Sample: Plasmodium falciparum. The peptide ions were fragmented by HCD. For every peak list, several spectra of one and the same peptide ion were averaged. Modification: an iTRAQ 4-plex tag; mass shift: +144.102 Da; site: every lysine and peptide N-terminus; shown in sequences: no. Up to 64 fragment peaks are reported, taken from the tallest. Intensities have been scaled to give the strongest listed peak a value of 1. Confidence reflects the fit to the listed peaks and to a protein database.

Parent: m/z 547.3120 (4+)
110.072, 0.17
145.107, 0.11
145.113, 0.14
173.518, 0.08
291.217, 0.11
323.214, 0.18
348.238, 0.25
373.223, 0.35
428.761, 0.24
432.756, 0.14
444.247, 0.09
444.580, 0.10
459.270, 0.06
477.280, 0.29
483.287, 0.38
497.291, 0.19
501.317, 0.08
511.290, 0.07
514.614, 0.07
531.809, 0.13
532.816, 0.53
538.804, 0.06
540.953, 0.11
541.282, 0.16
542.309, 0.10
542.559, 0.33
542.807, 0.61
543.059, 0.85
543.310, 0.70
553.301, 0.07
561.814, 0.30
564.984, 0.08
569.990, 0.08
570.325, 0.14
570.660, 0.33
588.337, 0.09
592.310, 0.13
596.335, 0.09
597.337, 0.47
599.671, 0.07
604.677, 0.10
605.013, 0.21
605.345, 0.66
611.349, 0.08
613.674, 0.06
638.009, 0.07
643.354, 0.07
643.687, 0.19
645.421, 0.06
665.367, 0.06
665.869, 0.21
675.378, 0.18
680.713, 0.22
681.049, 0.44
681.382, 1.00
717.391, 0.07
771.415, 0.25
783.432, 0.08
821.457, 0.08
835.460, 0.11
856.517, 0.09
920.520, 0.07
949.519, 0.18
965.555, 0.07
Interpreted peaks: p-NH3++++ 543.059, p-NH3++++ iso1 543.310, y12+++ 605.345, p-H2O++++ 542.807, y7++ 532.816, y8++ 597.337, b2+ 373.223, b11+++ 570.660, b7++ 561.814, y3+ 477.280, y11++ 771.415, y2+ 348.238, b5++ 428.761, y9++ 665.869, b6++ 497.291, y13+++ 643.687, b3++ 323.214, immonium H 110.072, y5++ 432.756, y4+ 592.310, whole tag 145.107, y1+ 291.217, y9+++ iso1 444.580, y9+++ 444.247, b5+ 856.517, y8-H2O++ 588.337, b8++ 611.349, b7-NH3++ 553.301, y11+++ 514.614, y6+ 965.555, b3+ 645.421, y3-H2O+ 459.270, b12+++ 613.674
Proposed peptide: IDKPNHEVTKDEGK [0.99]
Modified residues: only the fixed ones | Intensity explained: 62% | Cleavages seen: 12 of 13